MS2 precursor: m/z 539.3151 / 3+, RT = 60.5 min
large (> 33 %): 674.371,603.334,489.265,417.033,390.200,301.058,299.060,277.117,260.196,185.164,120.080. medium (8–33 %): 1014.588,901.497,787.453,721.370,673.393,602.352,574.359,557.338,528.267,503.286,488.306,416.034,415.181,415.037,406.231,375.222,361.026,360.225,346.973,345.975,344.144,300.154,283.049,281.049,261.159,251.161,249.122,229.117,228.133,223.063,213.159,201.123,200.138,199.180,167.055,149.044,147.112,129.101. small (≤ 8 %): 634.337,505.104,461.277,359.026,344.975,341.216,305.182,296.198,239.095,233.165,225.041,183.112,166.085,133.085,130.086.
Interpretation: VLFEILNLADLDIK (99%)
Chemical formula: C76H126N16O22 | Monoisotopic mass: 1614.9233 Da | Share of listed intensity explained: 47% | Bonds covered: 12 of 13 | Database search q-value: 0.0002 | Protein's organism: Drosophila melanogaster
Fragment ions:
mz,ion
147.112,y1
260.196,y2
375.222,y3
488.306,y4
603.334,y5
674.371,y6
787.453,y7
901.497,y8
1014.588,y9
213.159,b2
360.225,b3
489.265,b4
602.352,b5
129.101,y1-18
130.086,y1-17
185.164,a2
461.277,a4
574.359,a5
300.154,internal LAD
341.216,internal ILN
344.144,internal DLD
390.200,internal LFE
415.181,internal ADLD
503.286,internal LFEI
120.080,imm F

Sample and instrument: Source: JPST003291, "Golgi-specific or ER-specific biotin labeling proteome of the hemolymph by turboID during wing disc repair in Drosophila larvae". The biological material was derived from Drosophila melanogaster. The study asks which fat body-derived humoral proteins, secreted through the Golgi, support wing imaginal disc repair in Drosophila larvae. Golgi-targeted (Mgat2-V5-TurboID), ER-targeted (BirA*G3-ER) or cytosolic (V5-TurboID) biotin ligases were expressed in the fat body. Biotinylated hemolymph proteins were profiled at 0 h and 6 h after genetic wing disc ablation, or without ablation, in three biological replicates. Conditions of this sample: material: larval hemolymph; genotype: fat body Mgat2-V5-TurboID (Golgi-targeted); treatment: wing disc ablation. The digestion used trypsin. Spectra were acquired by HCD fragmentation; the instrument was Q Exactive.